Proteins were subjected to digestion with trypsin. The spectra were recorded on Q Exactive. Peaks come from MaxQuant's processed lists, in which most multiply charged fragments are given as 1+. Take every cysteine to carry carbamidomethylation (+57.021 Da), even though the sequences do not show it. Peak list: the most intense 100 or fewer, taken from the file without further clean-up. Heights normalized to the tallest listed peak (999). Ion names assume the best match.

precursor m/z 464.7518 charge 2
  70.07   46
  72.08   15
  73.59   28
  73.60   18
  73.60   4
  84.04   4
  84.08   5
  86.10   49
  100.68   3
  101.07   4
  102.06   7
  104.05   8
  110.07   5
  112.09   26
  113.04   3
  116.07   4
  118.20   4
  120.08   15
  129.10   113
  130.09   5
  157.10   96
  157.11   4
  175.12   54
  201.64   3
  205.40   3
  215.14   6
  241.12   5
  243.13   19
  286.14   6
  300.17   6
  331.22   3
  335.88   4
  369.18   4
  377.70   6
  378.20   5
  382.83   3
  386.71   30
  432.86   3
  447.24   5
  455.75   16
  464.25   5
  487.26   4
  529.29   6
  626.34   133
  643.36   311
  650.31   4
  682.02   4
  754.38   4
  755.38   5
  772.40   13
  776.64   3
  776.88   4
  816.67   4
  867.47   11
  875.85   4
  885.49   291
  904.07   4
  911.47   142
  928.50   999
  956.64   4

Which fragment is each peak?
175.12 -> y1 | 331.22 -> y2 | 643.36 -> y5 | 386.71 -> y6^2 | 157.10 -> b1 | 286.14 -> b2 | 754.38 -> b6 | 157.11 -> y1-H2O | 529.29 -> y4-NH3 | 626.34 -> y5-NH3 | 755.38 -> y6-NH3 | 378.20 -> y6-NH3^2 | 369.18 -> b6-NH3^2 | 129.10 -> a1 | 455.75 -> prec-H2O^2 | 928.50 -> prec | 70.07 -> immonium P | 84.04 -> immonium E-H2O | 86.10 -> immonium L/I | 102.06 -> immonium E | 112.09 -> immonium R-NH3

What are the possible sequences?
[Carbamyl]-IEPTNRR, probability 90%